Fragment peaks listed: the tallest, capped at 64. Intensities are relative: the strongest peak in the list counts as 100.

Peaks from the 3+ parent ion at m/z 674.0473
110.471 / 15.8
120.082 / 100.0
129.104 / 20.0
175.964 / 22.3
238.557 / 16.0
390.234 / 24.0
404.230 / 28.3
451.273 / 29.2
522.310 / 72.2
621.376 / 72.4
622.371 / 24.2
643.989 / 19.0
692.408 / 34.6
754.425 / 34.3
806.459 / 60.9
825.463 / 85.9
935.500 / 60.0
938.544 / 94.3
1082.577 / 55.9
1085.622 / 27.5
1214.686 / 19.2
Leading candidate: GARPTLGTALFENAVAYLR
Reliability: very likely, 90%
Chemical formula: C91H146N26O26
Precursor mass error: +14.8 ppm
Share of listed intensity explained: 85%
Bonds covered: 9 of 18
Protein match: Phosphoribosylformylglycinamidine synthase (C3Y92_11965, A0A4P6HRH7)
Position in protein: 249-267
Residues whose order the peaks leave open: G1-T8, Y17-R19
Peak labels: [(120.082, "imm. F"), (404.230, "b9-H2O++"), (451.273, "y3"), (522.310, "y4"), (621.376, "y5"), (692.408, "y6"), (754.425, "b8"), (806.459, "y7"), (825.463, "b9"), (935.500, "y8"), (938.544, "b10"), (1082.577, "y9"), (1085.622, "b11"), (1214.686, "b12")]

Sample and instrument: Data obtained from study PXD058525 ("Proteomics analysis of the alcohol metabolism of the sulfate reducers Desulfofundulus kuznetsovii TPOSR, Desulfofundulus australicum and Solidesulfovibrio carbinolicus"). Recorded for this sample: material: cells; genotype: wild type; treatment: electron donor: ethanol; dose: 20 mM; medium: sulfate basal medium with cobalt and vitamin B12; time: mid-exponential phase. The sample was digested using trypsin. Fragment spectra were generated by HCD and measured on Orbitrap Exploris 480.